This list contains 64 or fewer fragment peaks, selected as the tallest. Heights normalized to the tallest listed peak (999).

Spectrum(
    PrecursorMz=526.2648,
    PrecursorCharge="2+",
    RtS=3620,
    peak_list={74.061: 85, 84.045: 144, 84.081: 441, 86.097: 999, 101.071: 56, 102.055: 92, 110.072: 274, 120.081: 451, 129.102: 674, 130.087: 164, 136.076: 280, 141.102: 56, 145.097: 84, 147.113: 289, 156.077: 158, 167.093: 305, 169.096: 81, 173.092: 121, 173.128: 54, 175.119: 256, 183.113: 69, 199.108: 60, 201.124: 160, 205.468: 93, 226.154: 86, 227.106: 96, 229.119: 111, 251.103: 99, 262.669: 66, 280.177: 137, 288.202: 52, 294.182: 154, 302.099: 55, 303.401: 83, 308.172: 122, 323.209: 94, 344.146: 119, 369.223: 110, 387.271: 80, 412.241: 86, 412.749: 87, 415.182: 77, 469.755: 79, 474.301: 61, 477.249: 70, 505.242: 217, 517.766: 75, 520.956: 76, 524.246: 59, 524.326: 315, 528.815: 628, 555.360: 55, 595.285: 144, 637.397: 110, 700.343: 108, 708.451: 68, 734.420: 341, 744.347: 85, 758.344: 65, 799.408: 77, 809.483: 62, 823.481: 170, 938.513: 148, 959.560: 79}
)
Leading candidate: (cam)-HLTDAYFK - 65%
Marked peaks:
  147.113 y1
  294.182 y2
  308.172 b2
  524.246 b4
  595.285 b5
  758.344 b6
  129.102 y1-H2O
  130.087 y1-NH3
  167.093 a1
  280.177 a2
  74.061 imm T
  84.081 imm K-NH3
  86.097 imm L/I
  110.072 imm H
  120.081 imm F
  136.076 imm Y

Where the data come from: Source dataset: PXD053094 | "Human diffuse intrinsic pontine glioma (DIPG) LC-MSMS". Origin (species): Homo sapiens. The sample: material: anti-Flag immunoprecipitate from whole-cell lysate; extract: Flag affinity pull-down, SDS-PAGE gel bands. Proteins were digested with trypsin. Which instrument and fragmentation? Q Exactive HF and HCD.